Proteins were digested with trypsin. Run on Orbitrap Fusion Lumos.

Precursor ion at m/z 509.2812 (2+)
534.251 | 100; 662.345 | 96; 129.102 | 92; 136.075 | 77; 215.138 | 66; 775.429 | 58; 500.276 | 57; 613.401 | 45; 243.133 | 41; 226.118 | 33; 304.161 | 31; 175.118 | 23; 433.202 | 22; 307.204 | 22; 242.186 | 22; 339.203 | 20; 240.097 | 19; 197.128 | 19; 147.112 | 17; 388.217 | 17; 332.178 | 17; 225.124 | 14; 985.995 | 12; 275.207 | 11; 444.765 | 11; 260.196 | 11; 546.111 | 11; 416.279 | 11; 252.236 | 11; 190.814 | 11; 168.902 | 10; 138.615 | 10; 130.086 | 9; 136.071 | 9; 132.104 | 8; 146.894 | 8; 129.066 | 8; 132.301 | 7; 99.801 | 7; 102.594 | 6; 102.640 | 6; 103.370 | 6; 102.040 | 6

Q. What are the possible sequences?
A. ELIKTEER
P(correct): 99%

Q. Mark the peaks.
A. y4 534.251, y5 662.345, a2 215.138, y6 775.429, precursor-H2O^2 500.276, b2 243.133, y2 304.161, y1 175.118, y3 433.202, internal IK 242.186, y6^2 388.217, b2-H2O 225.124, y7^2 444.765

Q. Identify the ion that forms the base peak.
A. It is y4 at m/z 534.251: the last 4 residues (TEER), charge 1+.

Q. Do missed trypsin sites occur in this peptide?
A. 1, namely after K4.

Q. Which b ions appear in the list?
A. b2.